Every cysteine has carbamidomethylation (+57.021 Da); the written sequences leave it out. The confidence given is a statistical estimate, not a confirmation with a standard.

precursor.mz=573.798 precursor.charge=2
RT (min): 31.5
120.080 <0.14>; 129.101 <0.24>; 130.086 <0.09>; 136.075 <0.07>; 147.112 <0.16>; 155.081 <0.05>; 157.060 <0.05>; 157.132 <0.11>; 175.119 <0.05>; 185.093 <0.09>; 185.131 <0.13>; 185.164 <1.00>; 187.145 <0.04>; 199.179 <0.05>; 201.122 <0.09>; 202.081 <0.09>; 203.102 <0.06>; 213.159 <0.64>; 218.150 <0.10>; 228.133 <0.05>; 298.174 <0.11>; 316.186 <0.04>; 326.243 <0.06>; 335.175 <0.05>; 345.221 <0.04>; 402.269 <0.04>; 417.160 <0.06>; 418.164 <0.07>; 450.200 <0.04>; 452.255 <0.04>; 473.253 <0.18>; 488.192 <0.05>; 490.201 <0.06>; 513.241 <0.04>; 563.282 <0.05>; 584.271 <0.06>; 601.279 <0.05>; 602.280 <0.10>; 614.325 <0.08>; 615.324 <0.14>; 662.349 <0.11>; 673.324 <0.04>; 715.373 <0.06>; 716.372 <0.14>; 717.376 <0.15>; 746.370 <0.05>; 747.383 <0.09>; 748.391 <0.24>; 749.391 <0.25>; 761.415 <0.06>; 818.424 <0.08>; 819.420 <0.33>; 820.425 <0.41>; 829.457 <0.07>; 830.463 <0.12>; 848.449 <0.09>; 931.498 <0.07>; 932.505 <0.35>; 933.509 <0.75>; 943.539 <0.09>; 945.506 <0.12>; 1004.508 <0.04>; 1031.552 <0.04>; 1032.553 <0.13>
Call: SNPSVVIDGMK (very likely)
Modifications: none
Calculated monoisotopic mass: 1145.5751 Da
Matched intensity: 15%
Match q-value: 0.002
Protein match: Argonaute protein wago-4 (wago-4, O62275)
Residues: 300-310
Species: Caenorhabditis elegans
Fragment annotation:
y1	147.112
y3	335.175
y4	450.200
y5	563.282
y6	662.349
y7	761.415
y8	848.449
y9	945.506
y9++	473.253
b2	202.081
y1-H2O	129.101
y1-NH3	130.086

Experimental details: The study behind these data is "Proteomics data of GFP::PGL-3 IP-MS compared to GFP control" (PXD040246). The origin of the sample is Caenorhabditis elegans. The proteins were cleaved with trypsin. Instrument: Orbitrap Exploris 480, HCD.